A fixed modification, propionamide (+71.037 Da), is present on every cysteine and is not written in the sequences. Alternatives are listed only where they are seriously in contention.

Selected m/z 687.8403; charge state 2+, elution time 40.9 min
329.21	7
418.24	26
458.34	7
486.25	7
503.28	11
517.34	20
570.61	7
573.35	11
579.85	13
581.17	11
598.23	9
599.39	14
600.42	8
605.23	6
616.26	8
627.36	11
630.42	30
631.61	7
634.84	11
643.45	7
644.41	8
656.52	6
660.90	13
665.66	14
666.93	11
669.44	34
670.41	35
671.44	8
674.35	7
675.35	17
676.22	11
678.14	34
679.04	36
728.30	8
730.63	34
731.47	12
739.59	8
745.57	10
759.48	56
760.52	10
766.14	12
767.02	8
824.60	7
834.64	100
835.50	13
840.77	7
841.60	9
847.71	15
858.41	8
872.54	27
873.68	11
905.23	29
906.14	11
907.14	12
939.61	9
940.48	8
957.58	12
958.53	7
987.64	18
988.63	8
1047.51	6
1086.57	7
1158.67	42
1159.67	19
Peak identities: y4 at 418.24, y5 +V at 517.34, y6 +L at 630.42, y7 +E at 759.48, y8 +L at 872.54, y9 +D at 987.64, y11 +GN at 1158.67, y11²⁺ at 579.85, y12²⁺ +E at 644.41, b5 at 503.28, b6 +L at 616.26, b8 +EL at 858.41, b9 +V at 957.58, b10 +E at 1086.57, b5-NH3 at 486.25, b6-H2O at 598.23, b7-NH3 at 728.30, precursor-H2O²⁺ at 679.04, y6 isotope at 631.61, y7 isotope at 760.52, y8 isotope at 873.68, b9 isotope at 958.53, y9 isotope at 988.63, y11 isotope at 1159.67
Best hit: SEGNDLELVEAAK
Conf.: 99%
Modified residues: none; Calculated mass: 1373.6674 Da; Share of listed intensity explained: 40%; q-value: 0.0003; Residues the ladder does not order: G3-N4, A11-K13

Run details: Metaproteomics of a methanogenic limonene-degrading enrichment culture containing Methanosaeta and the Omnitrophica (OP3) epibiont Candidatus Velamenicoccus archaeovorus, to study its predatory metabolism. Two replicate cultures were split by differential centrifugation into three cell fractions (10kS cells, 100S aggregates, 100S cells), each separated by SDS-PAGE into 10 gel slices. Conditions of this sample: run type: fraction series; organism: Methanosaeta and Candidatus Velamenicoccus archaeovorus (enrichment culture); material: cells; medium: methanogenic medium with limonene as carbon source; fraction: gel slice 10. Digest: trypsin. Peptides were fragmented with CID and the spectra were recorded on LTQ Orbitrap Velos. Fragments were measured at unit resolution, so match them within 0.5 m/z.